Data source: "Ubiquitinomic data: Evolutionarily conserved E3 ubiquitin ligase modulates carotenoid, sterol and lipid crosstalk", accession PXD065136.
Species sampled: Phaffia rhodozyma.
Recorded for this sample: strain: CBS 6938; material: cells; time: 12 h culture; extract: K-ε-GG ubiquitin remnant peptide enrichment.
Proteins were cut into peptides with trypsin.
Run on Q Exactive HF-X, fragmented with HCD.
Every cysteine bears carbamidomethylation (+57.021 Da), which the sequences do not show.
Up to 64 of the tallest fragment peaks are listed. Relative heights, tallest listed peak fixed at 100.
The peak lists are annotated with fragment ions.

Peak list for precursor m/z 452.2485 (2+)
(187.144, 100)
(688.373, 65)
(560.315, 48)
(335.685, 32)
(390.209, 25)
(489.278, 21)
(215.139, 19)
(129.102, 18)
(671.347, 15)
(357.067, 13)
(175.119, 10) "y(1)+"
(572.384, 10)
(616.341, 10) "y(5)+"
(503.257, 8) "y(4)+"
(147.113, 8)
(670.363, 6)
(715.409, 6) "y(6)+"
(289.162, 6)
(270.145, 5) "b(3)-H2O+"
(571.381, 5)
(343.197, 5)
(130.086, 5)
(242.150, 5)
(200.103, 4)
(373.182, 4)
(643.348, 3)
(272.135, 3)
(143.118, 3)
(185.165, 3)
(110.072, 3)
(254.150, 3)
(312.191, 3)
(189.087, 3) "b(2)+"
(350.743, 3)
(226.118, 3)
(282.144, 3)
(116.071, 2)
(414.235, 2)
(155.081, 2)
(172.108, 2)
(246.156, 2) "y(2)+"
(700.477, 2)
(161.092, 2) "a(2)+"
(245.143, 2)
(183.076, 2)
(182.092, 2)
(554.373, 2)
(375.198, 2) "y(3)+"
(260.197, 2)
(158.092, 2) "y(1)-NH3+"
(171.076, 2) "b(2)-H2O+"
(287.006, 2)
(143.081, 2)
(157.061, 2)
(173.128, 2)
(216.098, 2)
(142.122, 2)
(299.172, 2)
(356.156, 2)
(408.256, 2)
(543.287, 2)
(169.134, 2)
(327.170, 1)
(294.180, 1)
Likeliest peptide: STVIQEAR, probability 0.90
Molecular formula: C37H66N12O14
Intensity explained: 10%
Backbone bonds with an ion: 6 of 7
From protein: Coatomer subunit gamma (A0A0F7SHC2)
Protein's organism: Phaffia rhodozyma
Probably co-isolated: TLQAVTNR/2 at m/z 451.76, with 215.139 b(2)+, 289.162 y(2)+, 343.197 b(3)+, 390.209 y(3)+, 414.235 b(4)+, 489.278 y(4)+, 560.315 y(5)+, 688.373 y(6)+